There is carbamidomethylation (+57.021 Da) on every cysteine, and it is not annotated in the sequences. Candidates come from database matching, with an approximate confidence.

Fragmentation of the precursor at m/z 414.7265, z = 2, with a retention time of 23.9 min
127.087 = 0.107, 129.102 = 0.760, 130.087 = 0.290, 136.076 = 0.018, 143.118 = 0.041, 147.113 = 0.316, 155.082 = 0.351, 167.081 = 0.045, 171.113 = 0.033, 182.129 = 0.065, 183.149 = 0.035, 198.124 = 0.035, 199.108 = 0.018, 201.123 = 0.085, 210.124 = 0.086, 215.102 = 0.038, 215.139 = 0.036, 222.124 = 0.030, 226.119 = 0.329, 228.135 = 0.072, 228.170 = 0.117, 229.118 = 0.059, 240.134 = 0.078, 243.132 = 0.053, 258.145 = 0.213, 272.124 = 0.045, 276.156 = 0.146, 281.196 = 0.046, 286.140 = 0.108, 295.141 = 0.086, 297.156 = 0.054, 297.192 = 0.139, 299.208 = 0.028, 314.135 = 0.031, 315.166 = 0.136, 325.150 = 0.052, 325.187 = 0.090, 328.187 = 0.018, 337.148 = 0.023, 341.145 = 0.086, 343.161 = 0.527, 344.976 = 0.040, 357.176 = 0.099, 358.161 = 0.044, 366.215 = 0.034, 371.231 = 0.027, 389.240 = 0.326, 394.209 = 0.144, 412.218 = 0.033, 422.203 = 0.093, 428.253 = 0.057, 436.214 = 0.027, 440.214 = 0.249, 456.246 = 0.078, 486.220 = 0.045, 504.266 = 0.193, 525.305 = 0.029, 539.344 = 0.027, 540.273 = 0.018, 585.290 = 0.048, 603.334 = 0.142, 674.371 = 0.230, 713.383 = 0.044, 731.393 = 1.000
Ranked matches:
* PGAVDLEK	firm, 99%
PTMs: none
Chemical formula: C36H61N9O13
Error: -0.5 ppm
Share of listed intensity explained: 78%
Backbone bonds with an ion: 7 of 7
Source protein: MIF4G domain-containing protein (MIF4GD, A9UHW6)
Position in protein: 29-36
Observed mass: 827.438 Da
Explained peaks:
- 127.09: a2
- 129.10: y1-H2O
- 130.09: y1-NH3
- 143.12: internal AV-CO
- 147.11: y1
- 155.08: b2
- 171.11: internal AV
- 198.12: a3
- 201.12: internal DL-CO
- 215.10: internal VD
- 215.14: internal LE-CO
- 226.12: b3
- 228.14: internal GAV
- 229.12: internal DL
- 243.13: internal LE
- 258.15: y2-H2O
- 276.16: y2
- 286.14: internal AVD
- 297.19: a4
- 325.19: b4
- 328.19: internal VDL
- 343.16: internal GAVD
- 358.16: internal DLE
- 371.23: y3-H2O
- 389.24: y3
- 412.22: a5
- 422.20: b5-H2O
- 440.21: b5
- 504.27: y4
- 603.33: y5
- 674.37: y6
- 713.38: y7-H2O
- 731.39: y7

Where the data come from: The biological material was derived from Homo sapiens. Ions fragmented via HCD.